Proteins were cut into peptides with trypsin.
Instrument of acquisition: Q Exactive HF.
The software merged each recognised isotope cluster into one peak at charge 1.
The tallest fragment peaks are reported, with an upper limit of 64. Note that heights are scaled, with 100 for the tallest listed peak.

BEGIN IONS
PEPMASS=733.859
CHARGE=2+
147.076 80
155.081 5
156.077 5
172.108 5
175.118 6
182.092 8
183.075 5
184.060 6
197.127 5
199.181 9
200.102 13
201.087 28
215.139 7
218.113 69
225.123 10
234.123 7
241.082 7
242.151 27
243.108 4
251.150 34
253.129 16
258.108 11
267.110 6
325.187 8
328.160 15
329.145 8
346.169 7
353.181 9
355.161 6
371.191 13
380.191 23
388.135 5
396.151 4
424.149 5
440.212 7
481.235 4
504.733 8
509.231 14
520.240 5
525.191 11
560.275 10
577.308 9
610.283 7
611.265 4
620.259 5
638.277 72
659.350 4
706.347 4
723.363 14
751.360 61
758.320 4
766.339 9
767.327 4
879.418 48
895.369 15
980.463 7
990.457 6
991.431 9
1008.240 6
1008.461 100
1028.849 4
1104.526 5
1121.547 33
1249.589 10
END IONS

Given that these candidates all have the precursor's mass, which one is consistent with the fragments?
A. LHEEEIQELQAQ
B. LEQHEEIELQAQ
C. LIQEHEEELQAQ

Answer: A
Tally of matched b and y ions: 14 for A, 11 for B and 9 for C.

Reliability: 99%
Ion assignments:
147.08	y1
200.10	y2-H2O
201.09	y2-NH3
218.11	y2
242.15	internal-IQ
251.15	b2
258.11	internal-QE
267.11	internal-HE
328.16	y3-H2O
329.15	y3-NH3
346.17	y3
353.18	internal-EIQ-H2O
371.19	internal-EIQ
380.19	b3
388.14	internal-EEE
396.15	internal-HEE
440.21	b7 2+
504.73	b8 2+
509.23	b4
525.19	internal-HEEE
610.28	a5
620.26	b5-H2O
638.28	b5
723.36	a6
751.36	b6
879.42	b7
980.46	a8
990.46	b8-H2O
991.43	b8-NH3
1008.46	b8
1104.53	b9-NH3
1121.55	b9
1249.59	b10